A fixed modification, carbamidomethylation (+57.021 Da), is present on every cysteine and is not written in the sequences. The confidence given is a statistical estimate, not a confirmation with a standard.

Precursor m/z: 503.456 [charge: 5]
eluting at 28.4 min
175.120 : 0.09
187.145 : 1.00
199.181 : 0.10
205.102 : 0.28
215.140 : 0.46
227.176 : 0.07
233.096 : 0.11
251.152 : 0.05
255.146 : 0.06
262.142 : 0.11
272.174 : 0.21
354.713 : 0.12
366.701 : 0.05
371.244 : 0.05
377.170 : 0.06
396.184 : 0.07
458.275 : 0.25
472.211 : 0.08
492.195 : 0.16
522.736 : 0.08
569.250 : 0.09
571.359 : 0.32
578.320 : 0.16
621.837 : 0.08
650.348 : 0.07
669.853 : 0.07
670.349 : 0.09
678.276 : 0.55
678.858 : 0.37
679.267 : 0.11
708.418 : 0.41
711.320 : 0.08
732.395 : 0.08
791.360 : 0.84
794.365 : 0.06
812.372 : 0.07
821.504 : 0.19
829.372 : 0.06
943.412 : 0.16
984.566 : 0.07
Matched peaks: 175.120 (y1); 187.145 (internal TL-CO); 205.102 (a2); 215.140 (internal TL); 233.096 (b2); 251.152 (internal LH); 255.146 (y2-NH3); 272.174 (y2); 354.713 (y6++); 371.244 (y3); 458.275 (y4); 472.211 (b8++); 522.736 (b9++); 569.250 (b5); 571.359 (y5); 578.320 (y10++); 621.837 (y11++); 650.348 (y12++); 669.853 (y13-H2O++); 670.349 (y13-NH3++); 678.858 (y13++); 708.418 (y6); 821.504 (y7); 829.372 (b7); 943.412 (b8); 984.566 (y8)
Potential peptides:
#1 TMQAHPYNTLGGSGNYLHLSVPR 0.99
Modifications: none; Molecular formula: C110H169N33O33S; Theoretical neutral mass: 2512.2281 Da; Backbone bonds with an ion: 17 of 22; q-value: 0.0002; Source protein: Complement C3 (C3, A0A9L0RG95); Species: Equus caballus; Precursor neutral mass: 2512.244 Da; Residues whose order the peaks leave open: T1-M2, Q3-H5, P6-Y7, G14-N15

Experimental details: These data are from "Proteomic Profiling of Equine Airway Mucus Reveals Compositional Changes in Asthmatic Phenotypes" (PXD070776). Organism(s): Equus caballus. Experimental condition: material: airway mucus from bronchoalveolar lavage fluid; extract: Alcian Blue precipitated mucus pellet, FASP tryptic digest. Peptides were produced with trypsin as the protease. Instrument: Q Exactive HF; fragmentation: HCD.